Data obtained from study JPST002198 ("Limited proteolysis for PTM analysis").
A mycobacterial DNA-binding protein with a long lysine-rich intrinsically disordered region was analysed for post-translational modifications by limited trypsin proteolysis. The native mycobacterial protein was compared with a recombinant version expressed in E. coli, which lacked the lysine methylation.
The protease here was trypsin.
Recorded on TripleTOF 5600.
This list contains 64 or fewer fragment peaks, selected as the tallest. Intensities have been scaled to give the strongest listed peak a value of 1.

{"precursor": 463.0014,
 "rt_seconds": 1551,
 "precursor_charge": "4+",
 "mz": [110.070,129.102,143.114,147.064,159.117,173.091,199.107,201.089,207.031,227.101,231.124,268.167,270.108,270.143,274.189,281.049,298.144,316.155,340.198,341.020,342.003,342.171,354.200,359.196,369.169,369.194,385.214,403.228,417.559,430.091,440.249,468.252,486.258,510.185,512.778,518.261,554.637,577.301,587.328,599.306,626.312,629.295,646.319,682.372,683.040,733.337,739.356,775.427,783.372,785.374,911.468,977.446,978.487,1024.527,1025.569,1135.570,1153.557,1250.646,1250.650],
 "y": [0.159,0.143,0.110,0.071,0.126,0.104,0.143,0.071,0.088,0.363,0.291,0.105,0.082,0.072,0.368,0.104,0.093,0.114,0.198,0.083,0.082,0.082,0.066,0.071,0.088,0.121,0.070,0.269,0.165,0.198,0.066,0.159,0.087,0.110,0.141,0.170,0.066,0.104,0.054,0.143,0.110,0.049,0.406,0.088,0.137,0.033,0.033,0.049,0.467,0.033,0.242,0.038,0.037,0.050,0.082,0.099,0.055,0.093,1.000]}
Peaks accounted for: y2 at 274.19 | y3 at 403.23 | y4 at 518.26 | y5 at 646.32 | y6 at 783.37 | y7 at 911.47 | y8²⁺ at 512.78 | y9²⁺ at 577.30 | y10 at 1250.65 | y10³⁺ at 417.56 | y11²⁺ at 682.37 | y13²⁺ at 775.43 | b5 at 486.26 | y3-H2O at 385.21 | y5-NH3 at 629.30 | y9-H2O at 1135.57 | b5-H2O at 468.25 | internal AE-CO at 173.09 | internal PE-CO at 199.11 | internal AE at 201.09 | internal PE at 227.10 | H immonium at 110.07
Plausible peptides:
  VAESVIPEIKHQDEVR	99%
Modifications: none | Calculated monoisotopic mass: 1847.9741 Da | Explained intensity: 58% | Stretches of unproven order: V1-E3, S4-V5, V15-R16